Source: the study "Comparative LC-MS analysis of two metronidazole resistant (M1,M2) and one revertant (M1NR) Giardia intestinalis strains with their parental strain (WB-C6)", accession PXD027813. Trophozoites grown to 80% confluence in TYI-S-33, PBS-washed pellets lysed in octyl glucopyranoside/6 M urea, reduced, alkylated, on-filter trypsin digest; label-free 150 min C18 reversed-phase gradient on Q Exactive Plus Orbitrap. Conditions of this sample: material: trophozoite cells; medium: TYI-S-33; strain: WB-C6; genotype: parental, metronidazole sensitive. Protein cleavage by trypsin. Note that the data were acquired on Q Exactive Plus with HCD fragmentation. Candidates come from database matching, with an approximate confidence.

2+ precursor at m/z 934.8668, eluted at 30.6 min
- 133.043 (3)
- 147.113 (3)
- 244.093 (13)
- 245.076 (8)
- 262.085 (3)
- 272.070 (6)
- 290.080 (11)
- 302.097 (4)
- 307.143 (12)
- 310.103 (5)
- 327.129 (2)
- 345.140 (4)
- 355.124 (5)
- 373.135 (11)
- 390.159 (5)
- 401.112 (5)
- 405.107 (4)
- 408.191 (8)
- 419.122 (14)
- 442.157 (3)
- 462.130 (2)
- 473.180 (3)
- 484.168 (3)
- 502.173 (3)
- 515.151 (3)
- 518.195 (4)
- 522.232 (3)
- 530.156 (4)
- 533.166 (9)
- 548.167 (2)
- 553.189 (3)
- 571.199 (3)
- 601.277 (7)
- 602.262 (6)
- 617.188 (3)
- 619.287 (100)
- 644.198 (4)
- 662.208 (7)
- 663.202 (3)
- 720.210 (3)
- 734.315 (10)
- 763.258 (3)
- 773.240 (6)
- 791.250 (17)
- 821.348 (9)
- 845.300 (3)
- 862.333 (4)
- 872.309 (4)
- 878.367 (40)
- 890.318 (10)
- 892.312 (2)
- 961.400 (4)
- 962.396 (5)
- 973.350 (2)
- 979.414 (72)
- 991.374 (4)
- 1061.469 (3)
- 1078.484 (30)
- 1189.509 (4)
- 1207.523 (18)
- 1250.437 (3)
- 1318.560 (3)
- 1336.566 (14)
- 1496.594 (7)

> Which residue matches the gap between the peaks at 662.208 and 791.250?
The two peaks differ by 129.042; this matches glutamate (E), residue mass 129.043.

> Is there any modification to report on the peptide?
Yes, it is modified: carbamidomethylation on C5 and carbamidomethylation on C16.

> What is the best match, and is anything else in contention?
AGDEC[Carbamidomethyl]EEVTGSDPNTC[Carbamidomethyl]K (0.99)

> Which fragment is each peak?
147.113 [y1 +K], 307.143 [y2 +C[Carbamidomethyl]], 408.191 [y3 +T], 522.232 [y4 +N], 619.287 [y5 +P], 734.315 [y6 +D], 821.348 [y7 +S], 878.367 [y8 +G], 979.414 [y9 +T], 1078.484 [y10 +V], 1207.523 [y11 +E], 1336.566 [y12 +E], 1496.594 [y13 +C[Carbamidomethyl]], 244.093 [b3 +AGD], 373.135 [b4 +E], 533.166 [b5 +C[Carbamidomethyl]], 662.208 [b6 +E], 791.250 [b7 +E], 890.318 [b8 +V], 991.374 [b9 +T], 1250.437 [b12 +GSD], 601.277 [y5-H2O], 602.262 [y5-NH3], 961.400 [y9-H2O], 962.396 [y9-NH3], 1189.509 [y11-H2O], 1318.560 [y12-H2O], 355.124 [b4-H2O], 515.151 [b5-H2O], 644.198 [b6-H2O], 773.240 [b7-H2O], 872.309 [b8-H2O], 973.350 [b9-H2O], 345.140 [a4], 763.258 [a7], 245.076 [internal-DE], 262.085 [internal-TC[Carbamidomethyl]], 272.070 [internal-EC[Carbamidomethyl]-H2O], 290.080 [internal-EC[Carbamidomethyl]], 302.097 [internal-GDE], 327.129 [internal-DPN], 401.112 [internal-EC[Carbamidomethyl]E-H2O], 405.107 [internal-DEC[Carbamidomethyl]], 419.122 [internal-EC[Carbamidomethyl]E], 462.130 [internal-GDEC[Carbamidomethyl]], 473.180 [internal-PNTC[Carbamidomethyl]], 548.167 [internal-EC[Carbamidomethyl]EE], 133.043 [imm(C(cam))]

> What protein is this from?
VSP (GL50803_0041472, A8BBQ0, Giardia intestinalis), residues 20 to 36.